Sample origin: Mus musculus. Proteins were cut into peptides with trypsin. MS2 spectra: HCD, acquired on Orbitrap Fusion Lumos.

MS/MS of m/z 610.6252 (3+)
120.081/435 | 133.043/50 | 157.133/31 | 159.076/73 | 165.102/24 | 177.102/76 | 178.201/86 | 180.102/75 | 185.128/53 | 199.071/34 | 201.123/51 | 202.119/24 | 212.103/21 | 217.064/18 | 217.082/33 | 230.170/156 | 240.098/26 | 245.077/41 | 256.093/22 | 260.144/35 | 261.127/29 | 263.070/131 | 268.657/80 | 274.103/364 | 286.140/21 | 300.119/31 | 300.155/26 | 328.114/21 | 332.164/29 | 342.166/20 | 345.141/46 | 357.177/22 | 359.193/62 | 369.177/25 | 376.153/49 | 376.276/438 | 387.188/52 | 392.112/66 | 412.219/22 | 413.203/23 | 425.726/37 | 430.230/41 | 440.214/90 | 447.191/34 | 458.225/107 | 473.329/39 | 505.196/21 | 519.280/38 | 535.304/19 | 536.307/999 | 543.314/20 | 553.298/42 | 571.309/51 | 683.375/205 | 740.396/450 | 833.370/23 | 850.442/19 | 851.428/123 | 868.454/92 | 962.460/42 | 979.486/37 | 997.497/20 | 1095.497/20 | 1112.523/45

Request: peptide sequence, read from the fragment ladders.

At charge 3+, a precursor m/z of 610.6252 gives a neutral mass of 1828.854 Da.

y series read C-terminus first; origin at water plus a proton (19.018):
y1 376.276: +357.258 = K(+229.16)
y2 536.307: +160.031 = C(+57.02)
y3 683.375: +147.068 = F
y4 740.396: +57.021 = G
y5 868.454: +128.058 = Q
y6 997.497: +129.043 = E
y7 1112.523: +115.026 = D
Taking the last y ion from MH+ leaves 717.34 = a gap, left open

b series from the N-terminal end, starting value H+ (1.007):
b2 159.076: +158.069 = a mass that would fit A + S, or G + T
b3 274.103: +115.027 = D
b4 387.188: +113.085 = L/I
b5 458.225: +71.037 = A
b6 571.309: +113.084 = L/I
b8 833.370: +262.061 = a mass that would fit D + M(+15.99), or M + M

Between the cleavages of b 571.309 and y 1112.523, by the precursor mass: 147.04 = M(+15.99)

These steps get as far as <gap 158.069>DLALM(ox)DEQGFC(cam)K(tmt), leaving the gaps open. Mass does not tell L from I, so L stands for either.

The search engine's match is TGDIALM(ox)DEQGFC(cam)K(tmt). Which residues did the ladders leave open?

158.069 Da is TG, whose residues add up to 158.069.
The whole peptide comes to 1828.854 Da, against 1828.854 measured.

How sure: 99%
Labelled peaks:
- 376.276: y1+
- 536.307: y2+
- 268.657: y2++
- 683.375: y3+
- 740.396: y4+
- 868.454: y5+
- 997.497: y6+
- 1112.523: y7+
- 159.076: b2+
- 274.103: b3+
- 387.188: b4+
- 458.225: b5+
- 571.309: b6+
- 833.370: b8+
- 519.280: y2-NH3+
- 260.144: y2-NH3++
- 851.428: y5-NH3+
- 979.486: y6-H2O+
- 1095.497: y7-NH3+
- 256.093: b3-H2O+
- 369.177: b4-H2O+
- 440.214: b5-H2O+
- 553.298: b6-H2O+
- 359.193: a4+
- 430.230: a5+
- 543.314: a6+
- 157.133: int. IA-CO
- 185.128: int. IA
- 217.082: int. DE-CO
- 245.077: int. DE
- 261.127: int. LM(ox)
- 263.070: int. M(ox)D
- 286.140: int. GDI
- 300.155: int. DIA
- 332.164: int. ALM(ox)
- 357.177: int. GDIA
- 376.153: int. LM(ox)D
- 392.112: int. M(ox)DE
- 447.191: int. ALM(ox)D
- 505.196: int. LM(ox)DE
- 120.081: F immonium
- 133.043: C(cam) immonium
- 230.170: cleaved tag